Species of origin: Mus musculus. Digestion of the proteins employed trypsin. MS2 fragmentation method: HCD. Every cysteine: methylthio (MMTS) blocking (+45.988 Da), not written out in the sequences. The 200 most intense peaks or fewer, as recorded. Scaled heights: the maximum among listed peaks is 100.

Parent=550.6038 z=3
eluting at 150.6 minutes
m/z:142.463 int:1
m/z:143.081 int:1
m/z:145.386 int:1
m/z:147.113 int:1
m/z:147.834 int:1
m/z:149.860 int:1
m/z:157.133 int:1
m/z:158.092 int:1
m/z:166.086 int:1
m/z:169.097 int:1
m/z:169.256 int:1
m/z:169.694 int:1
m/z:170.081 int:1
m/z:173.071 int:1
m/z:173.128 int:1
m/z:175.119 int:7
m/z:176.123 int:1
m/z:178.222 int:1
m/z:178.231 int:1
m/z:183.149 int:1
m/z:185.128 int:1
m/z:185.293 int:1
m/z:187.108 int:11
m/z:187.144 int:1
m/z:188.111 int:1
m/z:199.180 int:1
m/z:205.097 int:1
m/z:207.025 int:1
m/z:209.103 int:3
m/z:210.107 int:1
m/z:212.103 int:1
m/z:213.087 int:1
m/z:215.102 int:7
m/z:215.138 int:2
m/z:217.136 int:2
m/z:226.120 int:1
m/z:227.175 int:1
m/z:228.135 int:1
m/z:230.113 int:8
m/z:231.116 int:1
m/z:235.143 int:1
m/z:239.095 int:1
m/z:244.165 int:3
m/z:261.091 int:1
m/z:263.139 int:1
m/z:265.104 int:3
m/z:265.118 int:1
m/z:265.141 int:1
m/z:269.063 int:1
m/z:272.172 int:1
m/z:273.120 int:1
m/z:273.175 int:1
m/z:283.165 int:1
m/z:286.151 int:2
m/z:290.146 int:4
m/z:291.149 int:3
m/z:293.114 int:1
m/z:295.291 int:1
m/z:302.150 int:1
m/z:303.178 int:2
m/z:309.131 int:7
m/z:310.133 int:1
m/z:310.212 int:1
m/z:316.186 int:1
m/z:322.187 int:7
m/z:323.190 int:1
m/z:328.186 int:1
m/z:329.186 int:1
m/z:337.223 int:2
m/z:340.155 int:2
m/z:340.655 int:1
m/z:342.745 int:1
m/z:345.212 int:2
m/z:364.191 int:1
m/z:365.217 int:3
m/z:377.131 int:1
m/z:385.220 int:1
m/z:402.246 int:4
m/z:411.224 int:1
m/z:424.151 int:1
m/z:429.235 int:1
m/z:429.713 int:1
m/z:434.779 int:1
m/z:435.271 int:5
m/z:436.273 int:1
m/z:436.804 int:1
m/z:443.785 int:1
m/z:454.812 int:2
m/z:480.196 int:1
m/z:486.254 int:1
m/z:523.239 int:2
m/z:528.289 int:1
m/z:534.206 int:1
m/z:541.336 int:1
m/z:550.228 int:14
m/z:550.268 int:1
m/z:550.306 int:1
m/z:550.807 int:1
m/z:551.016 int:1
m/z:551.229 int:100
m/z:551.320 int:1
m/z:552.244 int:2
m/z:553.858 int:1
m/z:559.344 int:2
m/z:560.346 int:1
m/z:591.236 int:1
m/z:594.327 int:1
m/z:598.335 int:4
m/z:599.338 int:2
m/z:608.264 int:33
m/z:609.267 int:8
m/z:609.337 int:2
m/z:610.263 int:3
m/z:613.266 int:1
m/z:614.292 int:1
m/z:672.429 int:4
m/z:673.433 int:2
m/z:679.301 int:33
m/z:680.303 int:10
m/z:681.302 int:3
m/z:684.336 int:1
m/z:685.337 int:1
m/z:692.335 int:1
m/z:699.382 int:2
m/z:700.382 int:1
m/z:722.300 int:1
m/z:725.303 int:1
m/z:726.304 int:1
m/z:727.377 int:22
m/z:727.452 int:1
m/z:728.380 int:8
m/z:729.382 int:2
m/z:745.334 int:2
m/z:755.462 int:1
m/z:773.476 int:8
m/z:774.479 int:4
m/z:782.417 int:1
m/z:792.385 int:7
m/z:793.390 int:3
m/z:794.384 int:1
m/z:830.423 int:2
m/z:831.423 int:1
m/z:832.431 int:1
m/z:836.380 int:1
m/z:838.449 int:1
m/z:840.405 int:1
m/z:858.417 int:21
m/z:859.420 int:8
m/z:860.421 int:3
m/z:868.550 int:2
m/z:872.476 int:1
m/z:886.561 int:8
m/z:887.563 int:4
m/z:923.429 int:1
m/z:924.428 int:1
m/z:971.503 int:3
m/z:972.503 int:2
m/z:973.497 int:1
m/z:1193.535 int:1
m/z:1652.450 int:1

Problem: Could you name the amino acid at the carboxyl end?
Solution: Arginine [R].

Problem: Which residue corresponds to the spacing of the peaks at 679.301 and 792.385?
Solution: The spacing of 113.084 matches leucine or isoleucine (L/I), whose residue mass is 113.084.

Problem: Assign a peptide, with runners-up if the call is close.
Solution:
  AHILYEMLAGCVQR, 99%

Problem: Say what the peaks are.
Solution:
157.133	internal LA-CO
158.092	y1-NH3+
175.119	y1+
176.123	y1+ iso1
185.128	internal LA
199.180	internal IL-CO
207.025	internal GC
209.103	b2+
210.107	b2+ iso1
227.175	internal IL
228.135	internal VQ
261.091	internal EM
265.118	internal YE-CO
286.151	y2-NH3+
293.114	internal YE
303.178	y2+
322.187	b3+
323.190	b3+ iso1
340.155	y6++
340.655	y6++ iso1
364.191	b6++
377.131	internal CVQ
385.220	y3-NH3+
402.246	y3+
424.151	internal YEM
429.713	b7++
435.271	b4+
436.273	b4+ iso1
486.254	b8++
591.236	y5-NH3+
598.335	b5+
599.338	b5+ iso1
608.264	y5+
609.267	y5+ iso1
679.301	y6+
680.303	y6+ iso1
681.302	y6+ iso2
699.382	a6+
700.382	a6+ iso1
727.377	b6+
728.380	b6+ iso1
729.382	b6+ iso2
792.385	y7+
793.390	y7+ iso1
830.423	a7+
831.423	a7+ iso1
832.431	a7+ iso2
840.405	b7-H2O+
858.417	b7+
859.420	b7+ iso1
860.421	b7+ iso2
923.429	y8+
924.428	y8+ iso1
971.503	b8+
972.503	b8+ iso1

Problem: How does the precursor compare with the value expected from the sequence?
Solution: The theoretical value, m/z 550.6035, yields a relative error of +0.5 ppm.

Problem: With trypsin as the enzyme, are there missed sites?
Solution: No, none.